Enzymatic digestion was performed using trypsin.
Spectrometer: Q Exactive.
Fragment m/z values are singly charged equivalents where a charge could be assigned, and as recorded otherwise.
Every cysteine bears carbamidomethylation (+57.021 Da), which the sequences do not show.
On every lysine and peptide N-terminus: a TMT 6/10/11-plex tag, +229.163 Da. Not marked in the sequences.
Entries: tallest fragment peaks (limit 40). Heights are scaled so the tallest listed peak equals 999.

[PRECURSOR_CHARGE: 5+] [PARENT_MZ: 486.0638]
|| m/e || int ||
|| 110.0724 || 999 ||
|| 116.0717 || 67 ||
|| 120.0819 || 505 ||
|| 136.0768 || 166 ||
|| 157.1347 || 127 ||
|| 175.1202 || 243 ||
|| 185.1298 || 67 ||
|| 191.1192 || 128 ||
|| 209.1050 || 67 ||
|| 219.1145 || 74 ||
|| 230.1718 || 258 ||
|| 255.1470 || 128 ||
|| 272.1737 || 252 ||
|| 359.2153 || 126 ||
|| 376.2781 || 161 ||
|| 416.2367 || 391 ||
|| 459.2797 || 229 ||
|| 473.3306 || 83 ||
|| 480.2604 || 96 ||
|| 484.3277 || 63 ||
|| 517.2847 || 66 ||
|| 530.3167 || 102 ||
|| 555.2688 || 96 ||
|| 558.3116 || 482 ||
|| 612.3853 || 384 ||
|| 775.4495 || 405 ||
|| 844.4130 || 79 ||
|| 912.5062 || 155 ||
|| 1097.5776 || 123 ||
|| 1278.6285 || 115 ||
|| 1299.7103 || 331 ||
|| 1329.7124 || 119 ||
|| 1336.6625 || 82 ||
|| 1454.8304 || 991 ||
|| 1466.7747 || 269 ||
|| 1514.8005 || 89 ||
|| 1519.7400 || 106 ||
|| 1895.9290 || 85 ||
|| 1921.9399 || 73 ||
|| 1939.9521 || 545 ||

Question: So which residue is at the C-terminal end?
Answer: Arginine [R].

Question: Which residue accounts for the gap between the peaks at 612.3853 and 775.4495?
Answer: With a residue mass of 163.0633, tyrosine (Y) matches the gap of 163.0642.

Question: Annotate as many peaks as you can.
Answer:
175.12: y1
272.17: y2
484.33: y4
612.39: y6
775.45: y7
912.51: y8
1329.71: y12
1466.77: y13
359.22: b1
416.24: b2
558.31: b4
1514.80: b13
255.15: y2-NH3
459.28: a3
530.32: a4
157.13: int(AL-CO)
185.13: int(AL)
191.12: int(AF-CO)
209.11: int(AH)
219.11: int(AF)
110.07: H immonium
120.08: F immonium
136.08: Y immonium
230.17: cleaved tag

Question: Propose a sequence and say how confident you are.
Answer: EGAALAFAHGFNVHYGAVIPR, firm, 99%

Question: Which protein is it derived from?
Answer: Ketol-acid reductoisomerase (NADP(+)) (ilvC, Q0KCU2), residues 99 to 119.